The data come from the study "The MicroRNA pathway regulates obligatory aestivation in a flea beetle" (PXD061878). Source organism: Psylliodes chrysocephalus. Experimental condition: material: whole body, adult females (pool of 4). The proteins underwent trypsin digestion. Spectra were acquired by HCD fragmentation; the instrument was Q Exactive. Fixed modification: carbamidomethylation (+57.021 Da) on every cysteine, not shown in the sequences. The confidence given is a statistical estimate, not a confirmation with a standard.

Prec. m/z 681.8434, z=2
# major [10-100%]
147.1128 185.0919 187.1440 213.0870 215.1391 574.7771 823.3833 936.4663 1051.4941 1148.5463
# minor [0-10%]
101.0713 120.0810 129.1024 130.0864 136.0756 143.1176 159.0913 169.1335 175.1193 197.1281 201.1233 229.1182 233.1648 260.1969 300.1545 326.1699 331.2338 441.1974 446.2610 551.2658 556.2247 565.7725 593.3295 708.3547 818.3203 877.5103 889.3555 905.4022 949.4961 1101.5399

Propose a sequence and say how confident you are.
TIPDLDDFDALK
Confidence: secure, 99%
Close rivals: none

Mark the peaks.
120.08,imm. F
129.10,y1-H2O+
130.09,y1-NH3+
147.11,y1+
185.09,PD-CO internal
187.14,a2+
197.13,b2-H2O+
201.12,DL-CO internal
213.09,PD internal
215.14,b2+
229.12,DL internal
260.20,y2+
300.15,DAL internal
326.17,IPD internal
331.23,y3+
441.20,PDLD internal
446.26,y4+
556.22,PDLDD internal
565.77,y10-H2O++
574.78,y10++
593.33,y5+
708.35,y6+
823.38,y7+
936.47,y8+
1051.49,y9+
1148.55,y10+